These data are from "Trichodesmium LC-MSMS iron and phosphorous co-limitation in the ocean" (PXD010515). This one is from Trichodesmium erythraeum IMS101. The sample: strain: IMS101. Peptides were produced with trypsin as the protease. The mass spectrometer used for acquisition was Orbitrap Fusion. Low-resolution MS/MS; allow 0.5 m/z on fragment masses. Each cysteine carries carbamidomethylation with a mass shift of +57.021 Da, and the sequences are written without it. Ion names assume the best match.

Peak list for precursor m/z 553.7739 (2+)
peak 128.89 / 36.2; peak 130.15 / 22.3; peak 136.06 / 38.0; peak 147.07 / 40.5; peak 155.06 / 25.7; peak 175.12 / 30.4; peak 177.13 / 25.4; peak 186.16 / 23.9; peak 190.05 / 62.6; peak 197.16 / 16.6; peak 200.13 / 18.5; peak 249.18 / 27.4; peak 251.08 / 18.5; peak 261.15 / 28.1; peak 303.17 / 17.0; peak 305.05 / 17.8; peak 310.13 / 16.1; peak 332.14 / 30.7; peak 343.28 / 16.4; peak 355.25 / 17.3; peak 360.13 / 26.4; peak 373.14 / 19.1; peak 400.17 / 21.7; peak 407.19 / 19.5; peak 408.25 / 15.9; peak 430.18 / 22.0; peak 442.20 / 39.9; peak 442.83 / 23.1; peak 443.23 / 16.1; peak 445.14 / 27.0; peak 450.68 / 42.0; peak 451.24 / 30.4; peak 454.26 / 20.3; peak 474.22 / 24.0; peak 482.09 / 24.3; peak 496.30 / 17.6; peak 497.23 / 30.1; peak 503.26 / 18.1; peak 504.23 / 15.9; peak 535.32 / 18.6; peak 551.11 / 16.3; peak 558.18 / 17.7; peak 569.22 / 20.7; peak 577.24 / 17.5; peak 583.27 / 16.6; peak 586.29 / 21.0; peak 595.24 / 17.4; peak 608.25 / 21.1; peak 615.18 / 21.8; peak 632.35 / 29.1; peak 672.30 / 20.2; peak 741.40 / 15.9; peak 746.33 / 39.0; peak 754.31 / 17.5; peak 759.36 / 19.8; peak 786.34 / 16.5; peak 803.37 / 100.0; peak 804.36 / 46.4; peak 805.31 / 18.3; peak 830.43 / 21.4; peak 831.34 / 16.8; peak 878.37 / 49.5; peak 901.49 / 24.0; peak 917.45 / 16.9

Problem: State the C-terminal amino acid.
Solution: Lysine (K).

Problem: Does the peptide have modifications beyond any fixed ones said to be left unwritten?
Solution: Yes, the peptide bears acetylation on the N-terminus and oxidation on M1.

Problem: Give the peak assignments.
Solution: 190.05 = b1, 147.07 = y1, 261.15 = y2, 360.13 = y3, 130.15 = y1-NH3, 586.29 = y5, 305.05 = b2, 917.45 = y8, 343.28 = y3-NH3

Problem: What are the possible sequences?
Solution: [Acetyl]-M[Oxidation]DSEIIVNK
Probability correct: 99%
Other possibilities: n/a

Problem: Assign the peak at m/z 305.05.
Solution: m/z 305.05 is assigned as b2, that is, the first 2 residues (MD), charge 1+.

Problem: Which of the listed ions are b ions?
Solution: b1 and b2.